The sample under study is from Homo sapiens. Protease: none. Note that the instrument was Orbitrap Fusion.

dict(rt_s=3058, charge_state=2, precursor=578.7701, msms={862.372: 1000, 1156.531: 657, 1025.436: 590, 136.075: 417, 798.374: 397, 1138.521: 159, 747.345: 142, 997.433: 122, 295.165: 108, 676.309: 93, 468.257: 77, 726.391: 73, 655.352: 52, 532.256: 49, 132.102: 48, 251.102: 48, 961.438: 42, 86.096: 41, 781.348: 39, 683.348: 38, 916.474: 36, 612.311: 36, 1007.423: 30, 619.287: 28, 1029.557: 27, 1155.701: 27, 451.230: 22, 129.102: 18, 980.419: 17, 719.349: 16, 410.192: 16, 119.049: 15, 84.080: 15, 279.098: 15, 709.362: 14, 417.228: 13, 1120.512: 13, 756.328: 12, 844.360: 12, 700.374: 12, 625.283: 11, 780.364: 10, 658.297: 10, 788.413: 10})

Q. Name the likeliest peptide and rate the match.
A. RM(ox)LDSGADYL (0.99)

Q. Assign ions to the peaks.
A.
86.096 imm. L/I
132.102 y1
136.075 imm. Y
251.102 DY-CO internal
279.098 DY internal
295.165 y2
410.192 y3
417.228 b3
468.257 b4-CH4SO
532.256 b4
612.311 b6-CH4SO
619.287 b5
625.283 y6
658.297 b6-H2O
676.309 b6
683.348 b7-CH4SO
719.349 a7
747.345 b7
798.374 b8-CH4SO
844.360 b8-H2O
862.372 b8
961.438 b9-CH4SO
1007.423 b9-H2O
1025.436 b9
1156.531 prec

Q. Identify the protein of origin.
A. Ribulose-phosphate 3-epimerase (RPE, Q96AT9), residues 25 to 34.

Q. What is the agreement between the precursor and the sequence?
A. m/z calculated: 578.7688. Resulting error: +2.3 ppm.

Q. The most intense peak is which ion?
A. At m/z 862.372 the ion is b8, which denotes the first 8 residues (RMLDSGAD), charge 1+.

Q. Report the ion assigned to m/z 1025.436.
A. The peak at m/z 1025.436 is assigned to b9, which represents the first 9 residues (RMLDSGADY), charge 1+.